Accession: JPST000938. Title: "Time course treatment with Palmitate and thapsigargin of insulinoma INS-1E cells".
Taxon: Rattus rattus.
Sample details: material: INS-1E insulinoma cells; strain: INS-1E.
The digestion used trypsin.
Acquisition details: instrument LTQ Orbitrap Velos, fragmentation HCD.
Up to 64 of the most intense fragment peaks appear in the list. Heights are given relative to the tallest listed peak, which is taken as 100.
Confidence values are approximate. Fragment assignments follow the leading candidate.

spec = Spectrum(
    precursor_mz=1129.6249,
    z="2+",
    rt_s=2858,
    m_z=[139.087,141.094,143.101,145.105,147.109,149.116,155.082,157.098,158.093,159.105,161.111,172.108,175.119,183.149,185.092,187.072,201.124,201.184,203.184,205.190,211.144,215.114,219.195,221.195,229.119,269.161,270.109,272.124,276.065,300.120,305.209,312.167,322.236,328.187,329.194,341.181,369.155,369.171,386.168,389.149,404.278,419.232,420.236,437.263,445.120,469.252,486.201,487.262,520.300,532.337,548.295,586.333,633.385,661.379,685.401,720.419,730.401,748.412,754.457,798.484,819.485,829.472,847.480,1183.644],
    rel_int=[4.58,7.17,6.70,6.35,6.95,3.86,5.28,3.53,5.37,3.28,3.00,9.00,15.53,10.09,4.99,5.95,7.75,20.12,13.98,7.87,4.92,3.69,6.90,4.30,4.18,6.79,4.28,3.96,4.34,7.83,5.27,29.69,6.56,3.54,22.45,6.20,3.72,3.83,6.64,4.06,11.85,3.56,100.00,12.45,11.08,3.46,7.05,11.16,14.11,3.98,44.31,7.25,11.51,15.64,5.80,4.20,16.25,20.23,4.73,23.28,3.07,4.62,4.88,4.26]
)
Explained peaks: internal-PG = 155.082, internal-GV = 157.098, y1-NH3 = 158.093, y1 = 175.119, internal-LS = 201.124, y2-NH3 = 215.114, internal-LD = 229.119, internal-GVD = 272.124, tag ion = 305.209, y3-NH3 = 312.167, internal-VLD = 328.187, y3 = 329.194, internal-DNGV = 386.168, b1 = 420.236, y5-H2O = 469.252, y5 = 487.262, a2 = 520.300, b2 = 548.295, y6 = 586.333, a3 = 633.385, b3 = 661.379, y7 = 685.401, a4 = 720.419, b4-H2O = 730.401, b4 = 748.412, y8 = 798.484, a5 = 819.485, b5-H2O = 829.472, b5 = 847.480, y12 = 1183.644
What it could be:
* (+304.21)-DQLSVLDNGVDIVVGTPGR, highly likely
Calculated monoisotopic mass: 2257.2221 Da
Share of listed intensity explained: 64%
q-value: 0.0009
Source protein: ATP-dependent RNA helicase DDX1 (Ddx1, Q641Y8)
Residues: 331-349
Precursor neutral mass: 2257.235 Da